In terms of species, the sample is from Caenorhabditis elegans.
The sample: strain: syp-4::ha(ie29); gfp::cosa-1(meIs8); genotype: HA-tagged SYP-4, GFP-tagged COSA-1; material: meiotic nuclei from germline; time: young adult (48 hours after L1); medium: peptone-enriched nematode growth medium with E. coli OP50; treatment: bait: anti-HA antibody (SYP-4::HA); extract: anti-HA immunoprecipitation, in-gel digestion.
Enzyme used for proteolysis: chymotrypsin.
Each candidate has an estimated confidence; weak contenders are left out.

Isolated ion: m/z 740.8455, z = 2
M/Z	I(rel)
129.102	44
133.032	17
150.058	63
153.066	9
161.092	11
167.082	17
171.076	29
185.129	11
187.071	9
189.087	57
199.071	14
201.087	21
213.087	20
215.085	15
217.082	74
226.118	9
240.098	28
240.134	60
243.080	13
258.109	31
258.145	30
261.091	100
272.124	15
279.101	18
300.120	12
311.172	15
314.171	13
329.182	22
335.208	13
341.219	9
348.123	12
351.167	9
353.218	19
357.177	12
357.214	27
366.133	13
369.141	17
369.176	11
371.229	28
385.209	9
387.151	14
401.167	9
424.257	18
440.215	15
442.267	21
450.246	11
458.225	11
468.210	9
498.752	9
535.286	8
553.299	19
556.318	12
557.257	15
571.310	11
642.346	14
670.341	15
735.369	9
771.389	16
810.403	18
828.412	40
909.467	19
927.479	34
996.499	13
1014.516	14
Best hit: EKIAEAEGVSTSEM
Chance of being right: 0.99
Elemental formula: C60H101N15O26S
Theoretical neutral mass: 1479.6763 Da
Precursor mass error: +0.1 ppm
Matched intensity: 71%
Backbone bonds with an ion: 12 of 13
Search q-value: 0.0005
Source protein: long-chain-fatty-acid--CoA ligase (acs-4, Q20121)
Location: 640-653
Protein's organism: Caenorhabditis elegans
Fragment ions: 261.091 [y2-H2O]; 217.082 [int. SE]; 150.058 [y1]; 240.134 [b2-H2O]; 189.087 [int. ST]; 828.412 [b8]; 927.479 [b9]; 258.109 [int. AEG]; 258.145 [b2]; 171.076 [int. ST-H2O]; 371.229 [b3]; 240.098 [int. AEG-H2O]; 442.267 [b4]; 201.087 [int. AE]; 353.218 [b3-H2O]; 553.299 [b5-H2O]; 909.467 [b9-H2O]; 810.403 [b8-H2O]; 424.257 [b4-H2O]; 279.101 [y2]; 771.389 [b7]; 272.124 [int. AEA]; 387.151 [int. EAEG]; 1014.516 [b10]; 199.071 [int. SE-H2O]; 642.346 [b6]; 996.499 [b10-H2O]; 366.133 [y3]; 314.171 [int. IAE]; 348.123 [y3-H2O]; 357.177 [int. AEGV]; 185.129 [int. IA]; 571.310 [b5]; 161.092 [int. ST-CO]; 385.209 [int. IAEA]; 498.752 [b10-H2O(2+)]; 187.071 [int. EG]; 401.167 [int. AEAE]